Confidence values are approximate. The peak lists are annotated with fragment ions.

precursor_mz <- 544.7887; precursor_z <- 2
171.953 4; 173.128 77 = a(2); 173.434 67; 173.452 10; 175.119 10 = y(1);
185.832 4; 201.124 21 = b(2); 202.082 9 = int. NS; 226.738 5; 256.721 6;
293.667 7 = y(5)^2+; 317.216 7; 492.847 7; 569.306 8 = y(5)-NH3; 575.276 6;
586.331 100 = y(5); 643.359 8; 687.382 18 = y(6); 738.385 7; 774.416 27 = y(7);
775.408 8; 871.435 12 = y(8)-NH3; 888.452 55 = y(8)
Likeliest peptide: SLNSTPQSVR
Match confidence: very strong, 99%
Next best: n/a
Calculated mass: 1087.5622 Da
Precursor error: +0.6 ppm
Matched intensity: 71%
Protein's organism: Clostridioides difficile
Residues whose order the peaks leave open: S1-L2, P6-V9

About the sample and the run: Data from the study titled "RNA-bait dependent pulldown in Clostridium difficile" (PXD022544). The sample was taken from Clostridioides difficile 630. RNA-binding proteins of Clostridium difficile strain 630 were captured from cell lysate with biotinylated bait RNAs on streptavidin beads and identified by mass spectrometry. Recorded for this sample: strain: 630; material: cell lysate; extract: RNA-bait pull-down eluate (streptavidin beads). Digestion was done with trypsin. Setup: Orbitrap Fusion, HCD.